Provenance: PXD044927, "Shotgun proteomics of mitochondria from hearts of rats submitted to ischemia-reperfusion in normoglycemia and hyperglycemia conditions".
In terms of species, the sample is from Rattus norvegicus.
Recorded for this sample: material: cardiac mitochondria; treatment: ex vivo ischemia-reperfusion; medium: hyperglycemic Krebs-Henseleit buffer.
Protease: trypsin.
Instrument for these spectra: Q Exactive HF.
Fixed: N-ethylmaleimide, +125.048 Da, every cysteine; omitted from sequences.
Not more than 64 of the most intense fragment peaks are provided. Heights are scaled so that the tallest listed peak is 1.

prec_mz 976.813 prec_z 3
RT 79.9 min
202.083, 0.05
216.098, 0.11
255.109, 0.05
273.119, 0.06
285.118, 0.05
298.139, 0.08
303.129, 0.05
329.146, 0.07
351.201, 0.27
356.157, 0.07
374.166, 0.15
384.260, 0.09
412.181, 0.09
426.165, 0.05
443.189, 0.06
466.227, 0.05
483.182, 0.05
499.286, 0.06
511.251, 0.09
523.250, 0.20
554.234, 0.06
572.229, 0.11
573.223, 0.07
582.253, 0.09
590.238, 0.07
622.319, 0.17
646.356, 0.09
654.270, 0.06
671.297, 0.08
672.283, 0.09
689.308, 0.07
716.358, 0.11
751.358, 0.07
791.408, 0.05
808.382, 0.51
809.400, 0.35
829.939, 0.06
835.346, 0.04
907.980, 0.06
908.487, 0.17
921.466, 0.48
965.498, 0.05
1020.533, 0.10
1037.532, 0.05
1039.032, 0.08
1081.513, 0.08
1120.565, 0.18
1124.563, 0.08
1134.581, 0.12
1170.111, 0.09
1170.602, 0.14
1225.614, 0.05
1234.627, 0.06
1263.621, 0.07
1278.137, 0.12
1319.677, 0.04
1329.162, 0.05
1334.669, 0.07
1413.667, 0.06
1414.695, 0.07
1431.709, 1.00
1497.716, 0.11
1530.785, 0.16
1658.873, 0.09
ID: ASNTSEVYFDGVKVPAENVLGEVGDGFK, probability 99%
Theoretical neutral mass: 2927.4189 Da; Intensity explained: 77%; Protein match: Very long-chain specific acyl-CoA dehydrogenase, mitochondrial (Acadvl, P45953); Protein's organism: Rattus norvegicus; Order not shown by the fragments: A1-N3, G11-V12, P15-A16, G26-K28
Peak identities: y14+ 1431.709 | y8+ 808.382 | y9+ 921.466 | y3+ 351.201 | y5+ 523.250 | y21++ 1120.565 | y6+ 622.319 | y15+ 1530.785 | b4+ 374.166 | y24++ 1278.137 | y11+ 1134.581 | b6-H2O+ 572.229 | y14++ 716.358 | b14+ 1497.716 | int NT 216.098 | y10+ 1020.533 | int PAEN 412.181 | int PAENV 511.251 | int GVKV 384.260 | b7-NH3+ 672.283 | y16+ 1658.873 | int PAE 298.139 | y20++ 1039.032 | b7-H2O+ 671.297 | y14-NH3+ 1414.695 | b4-H2O+ 356.157 | b7+ 689.308 | b6+ 590.238 | int VGDG 329.146 | y12+ 1263.621 | y7+ 751.358 | y23++ 1234.627 | y16++ 829.939 | b5-H2O+ 443.189 | y18++ 907.980 | b3+ 273.119 | y23-H2O++ 1225.614 | int YFD 426.165 | int SNT-H2O 285.118 | int SNT 303.129 | y4+ 466.227 | y19++ 965.498 | int SN 202.083 | b3-H2O+ 255.109 | b8-NH3+ 835.346